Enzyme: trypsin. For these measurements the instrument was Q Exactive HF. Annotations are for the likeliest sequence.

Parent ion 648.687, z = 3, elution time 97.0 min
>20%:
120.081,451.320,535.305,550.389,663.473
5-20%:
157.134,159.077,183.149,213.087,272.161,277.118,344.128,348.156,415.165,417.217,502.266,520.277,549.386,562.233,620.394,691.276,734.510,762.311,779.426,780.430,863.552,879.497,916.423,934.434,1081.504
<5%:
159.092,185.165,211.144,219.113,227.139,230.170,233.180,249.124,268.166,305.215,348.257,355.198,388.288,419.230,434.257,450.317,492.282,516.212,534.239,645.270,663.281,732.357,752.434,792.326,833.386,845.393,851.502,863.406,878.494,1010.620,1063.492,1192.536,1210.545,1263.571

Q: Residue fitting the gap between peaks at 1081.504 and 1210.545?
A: gap=129.041; residue=glutamate (E); residue mass=129.043

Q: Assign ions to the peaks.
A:
* 451.320 = y1
* 550.389 = y2
* 663.473 = y3
* 734.510 = y4
* 863.552 = y5
* 1010.620 = y6
* 159.077 = b2
* 272.161 = b3
* 419.230 = b4
* 520.277 = b5
* 732.357 = b7
* 934.434 = b9
* 1081.504 = b10
* 1210.545 = b11
* 502.266 = b5-H2O
* 845.393 = b8-H2O
* 916.423 = b9-H2O
* 1063.492 = b10-H2O
* 1192.536 = b11-H2O
* 1263.571 = b12-H2O
* 492.282 = a5
* 213.087 = int(PD)
* 219.113 = int(AF)
* 249.124 = int(FT)
* 277.118 = int(FE)
* 344.128 = int(PDM)
* 348.156 = int(AFE)
* 415.165 = int(PDMA)
* 562.233 = int(PDMAF)
* 691.276 = int(PDMAFE)
* 120.081 = F immonium
* 305.215 = whole tag

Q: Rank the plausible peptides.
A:
* TGLFTPDMAFEAIVK[+304.2071] (0.99)

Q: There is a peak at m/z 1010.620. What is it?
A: mz=1010.620; ion=y6; description=the last 6 residues (FEAIVK), charge 1+